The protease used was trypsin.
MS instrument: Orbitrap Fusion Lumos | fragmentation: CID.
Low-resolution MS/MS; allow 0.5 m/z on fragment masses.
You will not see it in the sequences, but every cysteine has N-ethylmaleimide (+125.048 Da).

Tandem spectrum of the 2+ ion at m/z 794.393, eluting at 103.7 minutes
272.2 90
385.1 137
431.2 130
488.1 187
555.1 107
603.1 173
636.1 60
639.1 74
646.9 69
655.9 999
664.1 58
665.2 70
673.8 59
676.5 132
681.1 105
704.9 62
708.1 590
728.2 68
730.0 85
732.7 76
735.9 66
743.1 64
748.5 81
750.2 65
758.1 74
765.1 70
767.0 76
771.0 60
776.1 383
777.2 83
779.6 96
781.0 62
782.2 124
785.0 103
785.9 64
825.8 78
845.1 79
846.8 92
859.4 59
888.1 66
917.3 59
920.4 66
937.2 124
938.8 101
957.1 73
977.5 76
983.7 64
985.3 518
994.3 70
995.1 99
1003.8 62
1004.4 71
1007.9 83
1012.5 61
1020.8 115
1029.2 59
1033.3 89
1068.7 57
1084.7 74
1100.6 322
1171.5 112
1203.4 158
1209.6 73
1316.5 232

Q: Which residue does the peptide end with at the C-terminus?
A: R, arginine.

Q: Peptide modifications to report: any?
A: Modifications to report: none.

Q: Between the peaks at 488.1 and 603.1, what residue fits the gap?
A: gap=115.0; residue=aspartate (D); residue mass=115.0

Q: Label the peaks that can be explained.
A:
272.2 → y2
385.1 → y3
985.3 → y9
1100.6 → y10
1171.5 → y11
708.1 → y13++
488.1 → b5
603.1 → b6
1033.3 → b10
1203.4 → b12
1316.5 → b13

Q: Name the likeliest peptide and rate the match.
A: GDPFADPFGEAVLPR
How sure: 99%
Also possible: none

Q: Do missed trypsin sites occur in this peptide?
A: Missed cleavages: none.

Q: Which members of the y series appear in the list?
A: y2, y3, y9, y10, y11 and y13.

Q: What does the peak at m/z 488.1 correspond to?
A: m/z 488.1 = b5; the first 5 residues (GDPFA), charge 1+.